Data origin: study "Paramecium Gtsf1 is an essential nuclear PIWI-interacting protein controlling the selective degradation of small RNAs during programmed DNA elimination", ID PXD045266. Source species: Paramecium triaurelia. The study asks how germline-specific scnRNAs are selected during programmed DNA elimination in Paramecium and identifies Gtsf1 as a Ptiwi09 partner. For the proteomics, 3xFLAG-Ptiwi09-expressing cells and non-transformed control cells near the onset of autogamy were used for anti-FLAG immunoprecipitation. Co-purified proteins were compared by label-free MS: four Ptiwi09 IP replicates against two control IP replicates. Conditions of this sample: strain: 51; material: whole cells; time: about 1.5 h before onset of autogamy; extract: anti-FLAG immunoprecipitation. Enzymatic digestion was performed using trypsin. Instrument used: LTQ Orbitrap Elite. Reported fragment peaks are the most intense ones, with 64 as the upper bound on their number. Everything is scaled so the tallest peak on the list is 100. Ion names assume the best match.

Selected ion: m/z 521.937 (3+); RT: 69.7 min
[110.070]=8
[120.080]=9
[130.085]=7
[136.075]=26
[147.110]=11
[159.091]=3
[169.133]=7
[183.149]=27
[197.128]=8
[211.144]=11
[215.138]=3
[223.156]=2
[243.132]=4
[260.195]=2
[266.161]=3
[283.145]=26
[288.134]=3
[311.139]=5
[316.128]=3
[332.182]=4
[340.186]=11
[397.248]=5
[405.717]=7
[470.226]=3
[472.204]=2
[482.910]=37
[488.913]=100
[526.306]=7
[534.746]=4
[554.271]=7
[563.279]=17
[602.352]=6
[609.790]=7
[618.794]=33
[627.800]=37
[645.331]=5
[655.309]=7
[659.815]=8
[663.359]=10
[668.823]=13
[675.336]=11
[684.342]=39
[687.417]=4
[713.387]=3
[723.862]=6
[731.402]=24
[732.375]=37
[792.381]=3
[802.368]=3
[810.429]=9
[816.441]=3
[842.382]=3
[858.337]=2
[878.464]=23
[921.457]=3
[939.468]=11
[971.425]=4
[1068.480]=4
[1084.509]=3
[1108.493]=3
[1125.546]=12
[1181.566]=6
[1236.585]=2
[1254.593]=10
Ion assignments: [(663.359, "y(5)"), (332.182, "y(5) 2+"), (810.429, "y(6)"), (405.717, "y(6) 2+"), (939.468, "y(7)"), (1125.546, "y(8)"), (563.279, "y(8) 2+"), (1254.593, "y(9)"), (627.800, "y(9) 2+"), (684.342, "y(10) 2+"), (488.913, "y(11) 3+"), (197.128, "b(2)"), (130.085, "y(1)-NH3"), (266.161, "y(2)-H2O"), (921.457, "y(7)-H2O"), (554.271, "y(8)-H2O 2+"), (1236.585, "y(9)-H2O"), (618.794, "y(9)-H2O 2+"), (675.336, "y(10)-H2O 2+"), (723.862, "y(11)-H2O 2+"), (169.133, "a(2)"), (340.186, "internal-PIE"), (655.309, "internal-PIEWE"), (110.070, "imm(H)"), (120.080, "imm(F)"), (159.091, "imm(W)")]
Candidate: VPIEWEFHEIHK (99%)
Modifications: none
Theoretical neutral mass: 1562.7882 Da
Matched intensity: 52%
Measured neutral mass: 1562.789 Da